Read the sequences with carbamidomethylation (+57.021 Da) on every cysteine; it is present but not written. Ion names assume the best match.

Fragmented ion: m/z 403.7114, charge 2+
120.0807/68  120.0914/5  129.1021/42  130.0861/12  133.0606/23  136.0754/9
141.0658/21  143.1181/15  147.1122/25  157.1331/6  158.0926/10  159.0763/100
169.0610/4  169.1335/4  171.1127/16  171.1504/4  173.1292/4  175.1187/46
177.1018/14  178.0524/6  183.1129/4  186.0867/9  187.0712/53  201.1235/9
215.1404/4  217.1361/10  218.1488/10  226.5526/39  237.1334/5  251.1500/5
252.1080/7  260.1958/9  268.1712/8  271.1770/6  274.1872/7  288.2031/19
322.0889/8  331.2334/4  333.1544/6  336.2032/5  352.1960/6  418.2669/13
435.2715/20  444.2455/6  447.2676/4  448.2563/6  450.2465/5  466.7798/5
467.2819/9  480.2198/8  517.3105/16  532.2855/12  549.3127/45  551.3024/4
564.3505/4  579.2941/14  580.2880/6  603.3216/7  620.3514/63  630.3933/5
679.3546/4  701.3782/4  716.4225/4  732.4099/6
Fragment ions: 175.1187 y1 +R | 288.2031 y2 +L | 435.2715 y3 +F | 549.3127 y4 +N | 620.3514 y5 +A | 187.0712 b2 +DA | 158.0926 y1-NH3 | 271.1770 y2-NH3 | 532.2855 y4-NH3 | 603.3216 y5-NH3 | 169.0610 b2-H2O | 159.0763 a2 | 186.0867 int(AN) | 333.1544 int(ANF) | 120.0807 immonium F
Sequence: DAANFLR (confident)
Modified residues: none
Molecular formula: C35H55N11O11
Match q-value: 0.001
Protein: Pentulose/hexulose kinase (Ferpe_0137, H9U9U9)
Position in protein: 62-68
Likely co-fragmented peptide: VVHNIDISALK (3+), giving 147.1122 y1 | 260.1958 y2 | 331.2334 y3 | 336.2032 b3 | 418.2669 y4 | 450.2465 b4

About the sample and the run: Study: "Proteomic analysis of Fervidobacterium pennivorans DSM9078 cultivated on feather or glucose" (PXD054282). Sample organism: Fervidobacterium pennivorans DSM 9078. The sample: strain: DSM 9078; genome: CP003260. Protease for the digest: trypsin. Instrument used: Orbitrap Exploris 480.